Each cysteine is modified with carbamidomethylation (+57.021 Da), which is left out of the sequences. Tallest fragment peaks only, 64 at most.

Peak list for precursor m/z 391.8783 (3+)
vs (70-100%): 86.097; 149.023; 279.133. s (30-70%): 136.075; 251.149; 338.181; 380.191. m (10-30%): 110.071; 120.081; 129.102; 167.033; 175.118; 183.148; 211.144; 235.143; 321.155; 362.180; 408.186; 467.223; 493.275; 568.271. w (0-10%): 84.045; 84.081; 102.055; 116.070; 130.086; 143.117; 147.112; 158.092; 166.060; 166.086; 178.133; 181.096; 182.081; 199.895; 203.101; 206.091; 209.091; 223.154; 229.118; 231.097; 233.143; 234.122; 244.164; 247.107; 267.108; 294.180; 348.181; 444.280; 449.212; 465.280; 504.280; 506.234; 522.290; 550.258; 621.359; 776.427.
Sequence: LHELLTEYR, confident
Modifications: none | Elemental formula: C53H84N14O16 | Precursor error: -5.0 ppm | Explained intensity: 55% | Cleavages seen: 7 of 8 | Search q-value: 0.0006 | Neutral mass: 1172.613 Da | Order not fixed by the main ion series: L1-H2
What each peak is: 84.045: Imm-E-H2O, 86.097: Imm-L/I, 102.055: Imm-E, 110.071: Imm-H, 136.075: Imm-Y, 158.092: y(1)-NH3, 175.118: y(1), 203.101: int(TE-CO), 223.154: a(2), 231.097: int(TE), 251.149: b(2), 267.108: int(HE), 321.155: y(2)-NH3, 338.181: y(2), 362.180: b(3)-H2O, 380.191: b(3), 449.212: y(3)-H2O, 465.280: a(4), 467.223: y(3), 493.275: b(4), 550.258: y(4)-H2O, 568.271: y(4), 776.427: y(6)-H2O

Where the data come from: The material is from Bos taurus. Conditions of this sample: strain: TBL20 (BL20 infected with Theileria annulata Hissar); material: extracellular vesicles from culture supernatant; treatment: Theileria annulata infection; time: 12 hours conditioning; medium: RPMI with 20% EV-depleted fetal calf serum; extract: ultracentrifugation EV pellet, tryptic digest. enzyme=trypsin. The instrument was Q Exactive.